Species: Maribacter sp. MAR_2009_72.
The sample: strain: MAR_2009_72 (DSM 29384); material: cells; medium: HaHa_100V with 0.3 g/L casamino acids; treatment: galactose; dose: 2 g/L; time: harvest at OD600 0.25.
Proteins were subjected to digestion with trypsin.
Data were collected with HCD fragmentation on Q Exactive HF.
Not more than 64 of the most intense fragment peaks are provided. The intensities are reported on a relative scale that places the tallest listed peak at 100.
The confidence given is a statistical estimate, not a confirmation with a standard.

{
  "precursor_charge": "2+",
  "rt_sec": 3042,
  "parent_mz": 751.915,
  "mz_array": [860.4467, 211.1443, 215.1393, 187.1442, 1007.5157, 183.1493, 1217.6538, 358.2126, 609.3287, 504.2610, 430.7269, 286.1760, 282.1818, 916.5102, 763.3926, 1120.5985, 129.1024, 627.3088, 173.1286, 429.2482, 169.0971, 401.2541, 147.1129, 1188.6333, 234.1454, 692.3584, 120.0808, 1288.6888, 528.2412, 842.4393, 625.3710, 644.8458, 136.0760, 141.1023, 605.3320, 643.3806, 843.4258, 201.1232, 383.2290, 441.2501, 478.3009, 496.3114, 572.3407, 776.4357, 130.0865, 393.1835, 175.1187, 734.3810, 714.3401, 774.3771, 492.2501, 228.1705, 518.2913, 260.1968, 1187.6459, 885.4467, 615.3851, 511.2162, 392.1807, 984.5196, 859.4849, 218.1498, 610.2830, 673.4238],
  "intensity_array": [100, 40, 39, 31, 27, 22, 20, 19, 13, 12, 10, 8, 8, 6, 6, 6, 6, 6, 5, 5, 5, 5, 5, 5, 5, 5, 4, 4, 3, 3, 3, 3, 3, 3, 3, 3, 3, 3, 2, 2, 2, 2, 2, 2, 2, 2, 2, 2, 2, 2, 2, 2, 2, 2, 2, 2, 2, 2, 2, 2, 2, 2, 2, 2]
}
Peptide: TLAPLFPASSNAVSK
Estimated probability: 99%
Chemical formula: C68H111N17O21
Theoretical neutral mass: 1501.8140 Da
Intensity explained: 85%
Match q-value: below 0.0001
Peak labels:
m/z 120.0808: F immonium
m/z 129.1024: y1-H2O
m/z 130.0865: y1-NH3
m/z 141.1023: AP-CO internal
m/z 147.1129: y1
m/z 169.0971: AP internal
m/z 183.1493: PL-CO internal
m/z 187.1442: a2
m/z 211.1443: PL internal
m/z 215.1393: b2
m/z 234.1454: y2
m/z 282.1818: LAP internal
m/z 286.1760: b3
m/z 358.2126: PLF internal
m/z 383.2290: b4
m/z 429.2482: APLF internal
m/z 430.7269: y9 2+
m/z 478.3009: b5-H2O
m/z 496.3114: b5
m/z 504.2610: y10 2+
m/z 518.2913: y5
m/z 528.2412: PASSNA internal
m/z 609.3287: y12 2+
m/z 615.3851: a6
m/z 625.3710: b6-H2O
m/z 643.3806: b6
m/z 644.8458: y13 2+
m/z 692.3584: y7
m/z 763.3926: y8
m/z 842.4393: y9-H2O
m/z 843.4258: y9-NH3
m/z 860.4467: y9
m/z 1007.5157: y10
m/z 1120.5985: y11
m/z 1217.6538: y12
m/z 1288.6888: y13